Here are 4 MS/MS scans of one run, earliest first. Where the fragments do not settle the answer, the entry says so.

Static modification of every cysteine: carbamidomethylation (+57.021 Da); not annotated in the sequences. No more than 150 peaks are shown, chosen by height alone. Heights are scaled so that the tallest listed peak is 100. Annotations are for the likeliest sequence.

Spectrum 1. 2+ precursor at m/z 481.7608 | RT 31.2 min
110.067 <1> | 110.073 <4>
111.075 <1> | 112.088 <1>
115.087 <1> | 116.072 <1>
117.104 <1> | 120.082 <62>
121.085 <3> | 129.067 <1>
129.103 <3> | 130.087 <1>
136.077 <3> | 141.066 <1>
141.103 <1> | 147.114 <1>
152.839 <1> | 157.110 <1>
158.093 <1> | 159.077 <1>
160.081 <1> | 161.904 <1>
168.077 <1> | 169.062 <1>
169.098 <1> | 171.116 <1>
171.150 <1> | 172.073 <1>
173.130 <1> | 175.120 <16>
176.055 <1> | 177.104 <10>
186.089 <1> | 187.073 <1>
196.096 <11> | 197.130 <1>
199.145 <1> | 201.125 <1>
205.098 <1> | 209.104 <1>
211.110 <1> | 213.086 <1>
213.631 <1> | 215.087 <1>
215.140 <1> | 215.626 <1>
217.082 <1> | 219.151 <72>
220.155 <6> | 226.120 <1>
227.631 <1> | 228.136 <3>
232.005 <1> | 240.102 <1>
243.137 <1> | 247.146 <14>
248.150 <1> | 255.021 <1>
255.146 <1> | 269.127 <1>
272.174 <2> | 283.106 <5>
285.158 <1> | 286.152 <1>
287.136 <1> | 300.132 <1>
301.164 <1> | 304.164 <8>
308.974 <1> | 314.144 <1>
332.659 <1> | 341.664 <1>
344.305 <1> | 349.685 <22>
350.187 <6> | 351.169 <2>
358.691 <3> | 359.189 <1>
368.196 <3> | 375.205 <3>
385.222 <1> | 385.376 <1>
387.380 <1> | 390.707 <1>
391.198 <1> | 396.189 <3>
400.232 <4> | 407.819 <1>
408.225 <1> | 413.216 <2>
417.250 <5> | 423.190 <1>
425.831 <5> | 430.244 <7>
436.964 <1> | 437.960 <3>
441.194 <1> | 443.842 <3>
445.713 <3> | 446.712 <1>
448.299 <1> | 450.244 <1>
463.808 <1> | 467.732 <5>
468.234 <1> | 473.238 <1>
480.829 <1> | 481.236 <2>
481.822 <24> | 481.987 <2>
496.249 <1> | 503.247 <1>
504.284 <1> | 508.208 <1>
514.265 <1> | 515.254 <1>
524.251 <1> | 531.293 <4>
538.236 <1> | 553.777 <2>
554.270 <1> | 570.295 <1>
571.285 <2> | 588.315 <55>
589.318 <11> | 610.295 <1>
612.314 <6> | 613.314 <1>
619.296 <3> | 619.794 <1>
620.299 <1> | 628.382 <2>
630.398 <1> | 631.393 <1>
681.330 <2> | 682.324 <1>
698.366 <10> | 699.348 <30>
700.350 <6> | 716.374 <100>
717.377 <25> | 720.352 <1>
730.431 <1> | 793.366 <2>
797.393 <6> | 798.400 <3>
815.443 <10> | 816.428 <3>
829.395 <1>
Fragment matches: 175.12 y1 +R; 304.16 y2 +E; 417.25 y3 +L; 531.29 y4 +N; 588.32 y5 +G; 716.37 y6 +Q; 358.69 y6^2; 815.44 y7 +V; 408.23 y7^2; 247.15 b2 +FV; 375.21 b3 +Q; 157.11 y1-H2O; 158.09 y1-NH3; 286.15 y2-H2O; 287.14 y2-NH3; 514.27 y4-NH3; 571.29 y5-NH3; 698.37 y6-H2O; 699.35 y6-NH3; 349.69 y6-H2O^2; 219.15 a2; 172.07 int. GN; 186.09 int. QG; 215.14 int. LE-CO; 228.14 int. VQ; 243.14 int. LE; 285.16 int. VQG; 300.13 int. QGN; 413.22 int. QGNL; 112.09 imm(R-NH3); 120.08 imm(F); 121.09 imm(F) iso1; 220.16 a2 iso1; 248.15 b2 iso1; 350.19 y6-H2O^2 iso1; 359.19 y6^2 iso1; 589.32 y5 iso1; 700.35 y6-NH3 iso1; 717.38 y6 iso1
Proposed peptide: FVQGNLER
Certainty: 99%
Precursor mass error: +9.3 ppm; Share of listed intensity explained: 73%; Order not shown by the fragments: none

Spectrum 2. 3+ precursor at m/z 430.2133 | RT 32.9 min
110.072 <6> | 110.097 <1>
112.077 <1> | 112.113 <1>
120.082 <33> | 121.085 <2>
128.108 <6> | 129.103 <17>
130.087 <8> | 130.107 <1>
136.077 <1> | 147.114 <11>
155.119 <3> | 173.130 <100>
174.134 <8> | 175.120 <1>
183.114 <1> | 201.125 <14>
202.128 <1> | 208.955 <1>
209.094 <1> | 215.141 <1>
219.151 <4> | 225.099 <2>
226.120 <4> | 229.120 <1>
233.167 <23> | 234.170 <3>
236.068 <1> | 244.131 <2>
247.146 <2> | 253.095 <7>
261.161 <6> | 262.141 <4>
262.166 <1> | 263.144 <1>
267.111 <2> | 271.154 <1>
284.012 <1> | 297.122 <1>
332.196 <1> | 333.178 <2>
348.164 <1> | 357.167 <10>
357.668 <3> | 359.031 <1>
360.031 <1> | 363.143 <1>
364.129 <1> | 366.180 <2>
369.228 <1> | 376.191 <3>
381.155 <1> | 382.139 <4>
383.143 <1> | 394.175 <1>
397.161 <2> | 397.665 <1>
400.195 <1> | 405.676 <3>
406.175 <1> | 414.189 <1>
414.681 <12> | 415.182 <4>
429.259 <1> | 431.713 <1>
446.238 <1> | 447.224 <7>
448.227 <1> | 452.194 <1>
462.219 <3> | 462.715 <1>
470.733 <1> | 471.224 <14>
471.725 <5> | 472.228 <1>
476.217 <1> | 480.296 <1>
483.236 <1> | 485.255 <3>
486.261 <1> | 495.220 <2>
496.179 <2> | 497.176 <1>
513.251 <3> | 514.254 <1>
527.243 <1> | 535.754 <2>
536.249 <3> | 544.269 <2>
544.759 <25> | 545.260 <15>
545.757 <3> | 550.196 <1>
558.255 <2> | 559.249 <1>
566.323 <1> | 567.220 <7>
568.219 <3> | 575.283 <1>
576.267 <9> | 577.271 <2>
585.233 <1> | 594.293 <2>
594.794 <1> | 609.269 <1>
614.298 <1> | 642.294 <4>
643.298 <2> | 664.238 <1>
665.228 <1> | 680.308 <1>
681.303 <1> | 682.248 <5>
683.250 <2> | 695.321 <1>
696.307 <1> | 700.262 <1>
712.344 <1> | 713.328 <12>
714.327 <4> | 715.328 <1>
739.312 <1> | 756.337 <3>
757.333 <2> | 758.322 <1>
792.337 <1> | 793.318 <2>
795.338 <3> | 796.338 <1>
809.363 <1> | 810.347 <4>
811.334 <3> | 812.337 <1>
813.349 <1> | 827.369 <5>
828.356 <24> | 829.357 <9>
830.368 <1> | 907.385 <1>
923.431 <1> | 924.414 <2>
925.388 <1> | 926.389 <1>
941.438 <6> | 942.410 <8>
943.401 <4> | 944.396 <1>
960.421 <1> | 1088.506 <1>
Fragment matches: 147.11 y1 +K; 262.14 y2 +N(+0.98); 333.18 y3 +A; 447.22 y4 +N; 576.27 y5 +E; 713.33 y6 +H; 357.17 y6^2; 828.36 y7 +D; 414.68 y7^2; 941.44 y8 +L; 471.22 y8^2; 1088.51 y9 +F; 544.76 y9^2; 594.29 y10^2 +V; 201.13 b2 +TV; 129.10 y1-H2O; 130.09 y1-NH3; 244.13 y2-H2O; 558.26 y5-H2O; 695.32 y6-H2O; 696.31 y6-NH3; 348.16 y6-H2O^2; 810.35 y7-H2O; 811.33 y7-NH3; 405.68 y7-H2O^2; 923.43 y8-H2O; 924.41 y8-NH3; 462.22 y8-H2O^2; 462.72 y8-NH3^2; 535.75 y9-H2O^2; 536.25 y9-NH3^2; 183.11 b2-H2O; 173.13 a2; 219.15 int. VF-CO; 225.10 int. DH-CO; 229.12 int. LD; 233.17 int. FL-CO; 247.15 int. VF; 253.10 int. DH; 261.16 int. FL; 267.11 int. HE; 363.14 int. HEN-H2O; 364.13 int. DHE-H2O; 366.18 int. LDH; 376.19 int. FLD; 381.16 int. HEN; 382.14 int. DHE; 452.19 int. HENA; 495.22 int. LDHE; 496.18 int. DHEN; 513.25 int. FLDH; 110.07 imm(H); 120.08 imm(F); 121.09 imm(F) iso1; 130.11 y1-H2O iso1; 174.13 a2 iso1; 202.13 b2 iso1; 234.17 int. FL-CO iso1; 262.17 int. FL iso1; 263.14 y2 iso1; 357.67 y6^2 iso1; 383.14 int. DHE iso1; 406.18 y7-H2O^2 iso1; 415.18 y7^2 iso1; 448.23 y4 iso1; 471.73 y8^2 iso1; 472.23 y8^2 iso2; 514.25 int. FLDH iso1; 545.26 y9^2 iso1; 545.76 y9^2 iso2; 577.27 y5 iso1; 594.79 y10^2 iso1; 714.33 y6 iso1; 715.33 y6 iso2; 812.34 y7-NH3 iso1; 829.36 y7 iso1
Proposed peptide: TVFLDHENAN(+0.98)K
Certainty: 60%
Other candidates: TVFLDHEN(+0.98)ANK (35%)

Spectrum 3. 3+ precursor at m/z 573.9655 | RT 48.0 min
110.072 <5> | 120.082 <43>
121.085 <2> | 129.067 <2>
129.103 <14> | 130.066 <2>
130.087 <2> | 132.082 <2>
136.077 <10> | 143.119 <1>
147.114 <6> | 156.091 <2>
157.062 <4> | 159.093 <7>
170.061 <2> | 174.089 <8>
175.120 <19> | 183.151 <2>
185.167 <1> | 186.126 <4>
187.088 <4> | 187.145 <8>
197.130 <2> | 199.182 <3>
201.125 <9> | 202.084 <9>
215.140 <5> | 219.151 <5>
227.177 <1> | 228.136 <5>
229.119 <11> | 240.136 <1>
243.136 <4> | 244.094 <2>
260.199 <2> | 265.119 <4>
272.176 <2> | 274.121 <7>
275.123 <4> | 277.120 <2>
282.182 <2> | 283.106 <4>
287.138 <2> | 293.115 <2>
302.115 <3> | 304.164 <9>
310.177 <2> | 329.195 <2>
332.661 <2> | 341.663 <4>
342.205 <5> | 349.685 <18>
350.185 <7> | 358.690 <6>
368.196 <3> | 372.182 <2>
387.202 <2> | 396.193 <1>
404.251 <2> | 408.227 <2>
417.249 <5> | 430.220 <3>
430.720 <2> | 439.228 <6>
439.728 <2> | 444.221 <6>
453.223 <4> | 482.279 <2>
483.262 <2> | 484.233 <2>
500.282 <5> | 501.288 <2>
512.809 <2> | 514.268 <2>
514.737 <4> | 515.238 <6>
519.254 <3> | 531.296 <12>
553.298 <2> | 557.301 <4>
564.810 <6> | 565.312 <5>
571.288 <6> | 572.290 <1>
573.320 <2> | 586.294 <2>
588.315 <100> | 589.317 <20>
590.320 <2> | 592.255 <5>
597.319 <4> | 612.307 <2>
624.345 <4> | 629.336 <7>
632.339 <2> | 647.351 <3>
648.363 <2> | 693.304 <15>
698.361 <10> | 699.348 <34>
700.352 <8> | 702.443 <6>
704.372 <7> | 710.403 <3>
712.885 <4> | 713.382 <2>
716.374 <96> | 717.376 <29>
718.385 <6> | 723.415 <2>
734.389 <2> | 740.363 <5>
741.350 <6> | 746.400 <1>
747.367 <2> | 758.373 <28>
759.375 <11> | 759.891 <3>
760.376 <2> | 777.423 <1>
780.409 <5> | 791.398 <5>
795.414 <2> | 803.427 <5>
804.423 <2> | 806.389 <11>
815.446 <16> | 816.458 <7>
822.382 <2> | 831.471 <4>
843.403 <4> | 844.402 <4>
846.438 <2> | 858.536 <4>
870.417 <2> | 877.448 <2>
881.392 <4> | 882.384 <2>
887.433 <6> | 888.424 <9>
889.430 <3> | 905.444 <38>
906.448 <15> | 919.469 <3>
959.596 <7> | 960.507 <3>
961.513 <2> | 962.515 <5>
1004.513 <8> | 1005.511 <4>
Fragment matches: 175.12 y1 +R; 304.16 y2 +E; 417.25 y3 +L; 531.30 y4 +N; 588.32 y5 +G; 716.37 y6 +Q; 358.69 y6^2; 815.45 y7 +V; 408.23 y7^2; 962.52 y8 +F; 803.43 y14^2; 202.08 b2 +NS; 387.20 b4 +GK; 500.28 b5 +L; 629.34 b6 +E; 758.37 b7 +E; 905.44 b8 +F; 453.22 b8^2; 1004.51 b9 +V; 287.14 y2-NH3; 514.27 y4-NH3; 571.29 y5-NH3; 698.36 y6-H2O; 699.35 y6-NH3; 349.69 y6-H2O^2; 482.28 b5-H2O; 483.26 b5-NH3; 612.31 b6-NH3; 740.36 b7-H2O; 741.35 b7-NH3; 887.43 b8-H2O; 888.42 b8-NH3; 444.22 b8-H2O^2; 586.29 b11-H2O^2; 174.09 a2; 877.45 a8; 186.13 int. GK; 215.14 int. LE-CO; 228.14 int. VQ; 243.14 int. LE; 277.12 int. EF; 372.18 int. LEE; 120.08 imm(F); 121.09 imm(F) iso1; 350.19 y6-H2O^2 iso1; 501.29 b5 iso1; 572.29 y5-NH3 iso1; 589.32 y5 iso1; 590.32 y5 iso2; 700.35 y6-NH3 iso1; 717.38 y6 iso1; 718.39 y6 iso2; 759.38 b7 iso1; 760.38 b7 iso2; 889.43 b8-NH3 iso1; 906.45 b8 iso1; 1005.51 b9 iso1
Proposed peptide: NSGKLEEFVQGNLER
Certainty: 99%
Precursor mass error: +9.2 ppm; Share of listed intensity explained: 66%; Order not shown by the fragments: G3-K4

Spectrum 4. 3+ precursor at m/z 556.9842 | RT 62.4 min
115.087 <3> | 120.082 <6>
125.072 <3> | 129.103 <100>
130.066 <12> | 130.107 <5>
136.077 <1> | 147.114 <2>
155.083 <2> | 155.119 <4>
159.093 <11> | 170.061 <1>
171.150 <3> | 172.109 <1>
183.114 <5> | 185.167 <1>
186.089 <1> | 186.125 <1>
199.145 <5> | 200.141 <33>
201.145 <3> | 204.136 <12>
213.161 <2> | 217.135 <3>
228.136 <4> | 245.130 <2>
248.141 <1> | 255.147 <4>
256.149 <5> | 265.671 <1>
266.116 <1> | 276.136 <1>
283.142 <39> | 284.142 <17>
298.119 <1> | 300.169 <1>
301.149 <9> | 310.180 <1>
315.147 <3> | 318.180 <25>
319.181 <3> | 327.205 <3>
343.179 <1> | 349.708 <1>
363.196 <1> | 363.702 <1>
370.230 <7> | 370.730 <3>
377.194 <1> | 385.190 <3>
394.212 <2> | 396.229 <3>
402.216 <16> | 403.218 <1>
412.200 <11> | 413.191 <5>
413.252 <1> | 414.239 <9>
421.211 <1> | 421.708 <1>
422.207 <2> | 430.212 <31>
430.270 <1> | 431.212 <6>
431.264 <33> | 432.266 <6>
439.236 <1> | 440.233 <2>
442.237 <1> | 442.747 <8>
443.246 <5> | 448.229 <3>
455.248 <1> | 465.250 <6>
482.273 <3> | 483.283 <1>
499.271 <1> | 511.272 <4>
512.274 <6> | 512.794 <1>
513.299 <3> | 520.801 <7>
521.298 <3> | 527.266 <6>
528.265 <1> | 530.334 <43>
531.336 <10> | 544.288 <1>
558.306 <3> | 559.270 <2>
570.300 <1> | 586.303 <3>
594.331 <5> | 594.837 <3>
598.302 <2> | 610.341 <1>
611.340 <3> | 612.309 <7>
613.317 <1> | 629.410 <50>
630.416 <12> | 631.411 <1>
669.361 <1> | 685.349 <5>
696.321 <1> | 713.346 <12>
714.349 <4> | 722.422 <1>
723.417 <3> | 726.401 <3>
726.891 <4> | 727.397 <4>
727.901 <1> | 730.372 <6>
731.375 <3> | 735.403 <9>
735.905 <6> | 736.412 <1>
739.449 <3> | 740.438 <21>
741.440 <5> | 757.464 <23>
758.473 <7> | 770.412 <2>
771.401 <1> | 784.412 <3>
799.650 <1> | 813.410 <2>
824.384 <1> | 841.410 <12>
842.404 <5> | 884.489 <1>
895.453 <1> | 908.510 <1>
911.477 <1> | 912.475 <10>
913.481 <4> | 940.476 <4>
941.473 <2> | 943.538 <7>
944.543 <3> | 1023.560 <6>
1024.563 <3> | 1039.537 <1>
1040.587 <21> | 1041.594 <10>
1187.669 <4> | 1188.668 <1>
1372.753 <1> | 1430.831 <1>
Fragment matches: 147.11 y1 +K; 204.14 y2 +G; 318.18 y3 +N; 431.26 y4 +L; 530.33 y5 +V; 265.67 y5^2; 629.41 y6 +V; 757.46 y7 +Q; 943.54 y8 +W; 1040.59 y9 +P; 520.80 y9^2; 1187.67 y10 +F; 594.33 y10^2; 1372.75 y12 +GQ; 735.40 y13^2 +P; 200.14 b2 +AK; 482.27 b5 +PGQ; 726.40 b7 +FP; 363.70 b7^2; 912.48 b8 +W; 570.30 b10^2 +QV; 129.10 y1-H2O; 186.13 y2-H2O; 300.17 y3-H2O; 301.15 y3-NH3; 413.25 y4-H2O; 414.24 y4-NH3; 513.30 y5-NH3; 740.44 y7-NH3; 1023.56 y9-NH3; 726.89 y13-NH3^2; 183.11 b2-NH3; 465.25 b5-NH3; 611.34 b6-H2O; 612.31 b6-NH3; 895.45 b8-NH3; 448.23 b8-NH3^2; 884.49 a8; 155.08 int. PG; 171.15 int. VV-CO; 185.17 int. VL-CO; 186.09 int. GQ; 199.15 int. VV; 213.16 int. VL; 217.14 int. FP-CO; 228.14 int. QV; 245.13 int. FP; 248.14 int. QF-CO; 256.15 int. PW-CO; 276.14 int. QF; 283.14 int. PGQ; 284.14 int. PW; 315.15 int. WQ; 327.21 int. QVV; 412.20 int. PWQ; 430.21 int. PGQF; 431.21 int. FPW; 511.27 int. PWQV; 527.27 int. PGQFP; 559.27 int. QFPW; 610.34 int. PWQVV; 713.35 int. PGQFPW; 120.08 imm(F); 159.09 imm(W); 130.11 y1-H2O iso1; 201.15 b2 iso1; 319.18 y3 iso1; 432.27 y4 iso1; 521.30 y9^2 iso1; 528.27 int. PGQFP iso1; 531.34 y5 iso1; 594.84 y10^2 iso1; 613.32 b6-NH3 iso1; 630.42 y6 iso1; 714.35 int. PGQFPW iso1; 727.40 y13-NH3^2 iso1; 727.90 y13-NH3^2 iso2; 735.91 y13^2 iso1; 736.41 y13^2 iso2; 741.44 y7-NH3 iso1; 758.47 y7 iso1; 913.48 b8 iso1; 944.54 y8 iso1; 1024.56 y9-NH3 iso1; 1041.59 y9 iso1; 1188.67 y10 iso1
Proposed peptide: AKPGQFPWQVVLNGK
Certainty: 99%
Precursor mass error: +9.6 ppm; Share of listed intensity explained: 81%; Order not shown by the fragments: A1-K2, G4-Q5

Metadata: Derived from Homo sapiens. Ions fragmented via HCD.